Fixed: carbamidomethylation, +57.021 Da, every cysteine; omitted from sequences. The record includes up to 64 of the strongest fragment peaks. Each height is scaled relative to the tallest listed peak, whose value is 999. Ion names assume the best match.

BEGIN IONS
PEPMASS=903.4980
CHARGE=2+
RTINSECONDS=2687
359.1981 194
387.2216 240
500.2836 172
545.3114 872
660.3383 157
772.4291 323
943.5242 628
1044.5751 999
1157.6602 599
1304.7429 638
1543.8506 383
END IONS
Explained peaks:
- y5, 545.3114
- y6, 660.3383
- y15^2+, 772.4291
- y9, 943.5242
- y10, 1044.5751
- y11, 1157.6602
- y12, 1304.7429
- y15, 1543.8506
Candidate: YVPAAFLTGLLDPVSSR, probable
Modified residues: none
Precursor error: +5.0 ppm
Bond coverage: 7 of 16
Order taken from the database: Y1-V2, P3-A5, G9-L11, P13-R17

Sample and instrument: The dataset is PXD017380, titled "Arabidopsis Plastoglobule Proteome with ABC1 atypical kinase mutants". This sample is of Arabidopsis thaliana origin. The sample: strain: Col-0; time: 2.5 weeks growth; medium: soil, 16 hour photoperiod. Enzyme: trypsin. The peptides were measured on Q Exactive.